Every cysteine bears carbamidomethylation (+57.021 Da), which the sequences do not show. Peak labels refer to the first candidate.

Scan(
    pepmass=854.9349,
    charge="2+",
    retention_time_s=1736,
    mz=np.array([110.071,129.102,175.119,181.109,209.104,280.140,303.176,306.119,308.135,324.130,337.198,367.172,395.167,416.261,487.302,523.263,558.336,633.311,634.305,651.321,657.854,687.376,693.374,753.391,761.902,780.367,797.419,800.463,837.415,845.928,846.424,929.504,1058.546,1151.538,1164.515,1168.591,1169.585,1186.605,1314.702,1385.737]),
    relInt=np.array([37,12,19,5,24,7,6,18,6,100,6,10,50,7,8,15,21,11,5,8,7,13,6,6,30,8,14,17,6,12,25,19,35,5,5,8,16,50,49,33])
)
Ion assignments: 110.07 is imm. H, 175.12 is y1, 181.11 is int. AH-CO, 209.10 is int. AH, 280.14 is int. AHA, 303.18 is y2, 306.12 is b3-H2O, 324.13 is b3, 337.20 is int. HAK, 367.17 is a4, 395.17 is b4, 416.26 is y3, 487.30 is y4, 523.26 is b5, 558.34 is y5, 633.31 is b6-H2O, 651.32 is b6, 657.85 is y11++, 687.38 is y6, 693.37 is y12++, 753.39 is y13-NH3++, 761.90 is y13++, 780.37 is b7, 797.42 is y14++, 800.46 is y7, 845.93 is p-H2O++, 846.42 is p-NH3++, 929.50 is y8, 1058.55 is y9, 1151.54 is b10, 1168.59 is y10-H2O, 1169.59 is y10-NH3, 1186.61 is y10, 1314.70 is y11, 1385.74 is y12
Assignment: DAHAKQEELEAALQR - 0.99
Modifications: none
Calculated monoisotopic mass: 1707.8540 Da
Mass error: +0.7 ppm
Share of listed intensity explained: 95%
Bond coverage: 14 of 14
From protein: Keratin, type II cytoskeletal 7 (KRT7, A0A5F5Q155)
Position in protein: 349-363
Protein's organism: Equus caballus
Precursor neutral mass: 1707.855 Da
Order not fixed by the main ion series: none

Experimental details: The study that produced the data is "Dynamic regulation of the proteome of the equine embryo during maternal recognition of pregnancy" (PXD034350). Source species: Equus caballus. Sample details: material: embryo (conceptus). Proteolytic enzyme: trypsin. Which instrument and fragmentation? Q Exactive HF and HCD.